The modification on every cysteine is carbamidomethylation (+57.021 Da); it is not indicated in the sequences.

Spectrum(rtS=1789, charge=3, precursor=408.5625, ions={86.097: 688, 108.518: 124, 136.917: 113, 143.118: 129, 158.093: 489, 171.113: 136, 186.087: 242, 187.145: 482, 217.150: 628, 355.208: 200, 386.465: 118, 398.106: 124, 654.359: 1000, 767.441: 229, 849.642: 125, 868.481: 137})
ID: NAAVTLGIEHAK
Estimated probability: 90%
Monoisotopic mass: 1222.6670 Da; Precursor mass error: -1.1 ppm; Intensity explained: 65%; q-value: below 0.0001; Measured neutral mass: 1222.666 Da
Assigned peaks: 86.097 imm. L/I, 143.118 internal-AV-CO, 158.093 a2, 171.113 internal-AV, 186.087 b2, 355.208 y3, 654.359 y6, 767.441 y7, 868.481 y8

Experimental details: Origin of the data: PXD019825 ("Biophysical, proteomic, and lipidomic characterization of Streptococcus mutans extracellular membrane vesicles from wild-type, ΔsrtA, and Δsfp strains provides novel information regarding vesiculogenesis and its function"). The biological material was derived from Streptococcus mutans serotype C. The sample: material: cytoplasmic membrane; medium: Terleckyj defined medium; genotype: srtA deletion. Enzyme used for proteolysis: trypsin. Instrument | Q Exactive HF.